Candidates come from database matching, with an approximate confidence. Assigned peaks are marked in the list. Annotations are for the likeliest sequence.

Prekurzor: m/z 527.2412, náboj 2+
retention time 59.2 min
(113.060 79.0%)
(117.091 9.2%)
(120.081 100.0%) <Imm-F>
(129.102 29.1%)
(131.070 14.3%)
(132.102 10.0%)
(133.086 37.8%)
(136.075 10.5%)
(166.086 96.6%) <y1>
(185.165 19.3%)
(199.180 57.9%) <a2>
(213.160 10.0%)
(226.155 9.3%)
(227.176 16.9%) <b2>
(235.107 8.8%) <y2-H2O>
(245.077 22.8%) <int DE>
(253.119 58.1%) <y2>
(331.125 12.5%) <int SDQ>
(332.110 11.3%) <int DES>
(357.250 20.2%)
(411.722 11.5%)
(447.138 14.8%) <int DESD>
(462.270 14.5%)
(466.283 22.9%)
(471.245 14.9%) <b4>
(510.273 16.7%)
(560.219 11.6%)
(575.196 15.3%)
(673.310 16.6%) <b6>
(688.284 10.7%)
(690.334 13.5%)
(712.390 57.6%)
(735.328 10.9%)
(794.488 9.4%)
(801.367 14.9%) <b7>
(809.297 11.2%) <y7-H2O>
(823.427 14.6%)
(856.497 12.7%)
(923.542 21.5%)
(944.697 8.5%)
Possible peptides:
* IIDESDQSF (confident, 99%)
Modifications: none
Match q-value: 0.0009
Protein match: Centromere protein C (CENPC, Q03188)
Location: 304-312
Protein's organism: Homo sapiens

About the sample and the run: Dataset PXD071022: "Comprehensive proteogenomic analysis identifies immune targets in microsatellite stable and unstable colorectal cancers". The sample is from Homo sapiens. The sample: material: primary tumor tissue (colon); clinical group: mucinous adenocarcinoma; extract: HLA class I peptides (W6/32 immunoprecipitation). There was no protease digestion in this experiment. Instrument for these spectra: Orbitrap Ascend.